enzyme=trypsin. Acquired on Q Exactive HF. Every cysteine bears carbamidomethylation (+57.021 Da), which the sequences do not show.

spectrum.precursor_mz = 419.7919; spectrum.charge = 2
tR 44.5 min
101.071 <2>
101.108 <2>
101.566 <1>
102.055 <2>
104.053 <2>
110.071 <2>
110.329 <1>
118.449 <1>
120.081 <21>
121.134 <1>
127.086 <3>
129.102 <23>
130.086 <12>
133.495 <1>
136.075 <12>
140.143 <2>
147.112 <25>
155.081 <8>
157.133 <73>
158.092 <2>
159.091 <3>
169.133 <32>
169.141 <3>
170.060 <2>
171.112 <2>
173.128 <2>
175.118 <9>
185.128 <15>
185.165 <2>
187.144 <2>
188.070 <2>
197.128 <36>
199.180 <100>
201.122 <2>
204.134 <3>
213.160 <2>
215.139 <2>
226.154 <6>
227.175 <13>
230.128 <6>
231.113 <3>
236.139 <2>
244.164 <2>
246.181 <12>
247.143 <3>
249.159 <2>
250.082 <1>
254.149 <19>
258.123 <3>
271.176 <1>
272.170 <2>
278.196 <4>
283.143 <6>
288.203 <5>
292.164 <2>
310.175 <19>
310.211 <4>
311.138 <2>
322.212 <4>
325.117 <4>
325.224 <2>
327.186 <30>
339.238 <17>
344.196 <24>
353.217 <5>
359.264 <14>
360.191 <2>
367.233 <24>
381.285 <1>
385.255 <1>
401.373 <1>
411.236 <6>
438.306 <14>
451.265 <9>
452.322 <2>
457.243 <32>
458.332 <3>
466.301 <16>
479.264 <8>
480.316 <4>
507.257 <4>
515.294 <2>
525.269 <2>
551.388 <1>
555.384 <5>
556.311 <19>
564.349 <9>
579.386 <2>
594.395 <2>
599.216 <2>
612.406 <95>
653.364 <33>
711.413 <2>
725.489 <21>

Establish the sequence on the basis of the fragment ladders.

Neutral precursor mass: 837.569 Da, from m/z 419.7919 at charge 2+.

y ions, from the C-terminus, starting at water plus a proton (19.018):
y1 147.112: +128.094 = K
y2 246.181: +99.069 = V
y3 359.264: +113.083 = L/I
y4 458.332: +99.068 = V
y5 555.384: +97.052 = P
y6 612.406: +57.022 = G
y7 725.489: +113.083 = L/I
From the last y ion to the intact peptide (MH+): 113.09 = L/I

b ions in order from the N-terminus, measured from a proton (1.007):
b2 227.175: +226.168 = a mass that would fit L/I + L/I
b ion 480.316: +253.141 = possibly P + R (order not shown)
Subtracting water and the last b ion from MH+: 340.25 = a gap of unknown composition

So the match is LIGPVLVK, and its mass works out to 837.569 Da. The masses do not tell L from I, so that choice is not read from the ladders.

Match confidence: 99%
Fragment annotation:
147.112	y1
246.181	y2
359.264	y3
458.332	y4
555.384	y5
278.196	y5++
612.406	y6
725.489	y7
227.175	b2
480.316	b5
129.102	y1-H2O
130.086	y1-NH3
199.180	a2
452.322	a5
254.149	GPV internal
310.211	PVL internal
367.233	IGPV internal
101.108	K immonium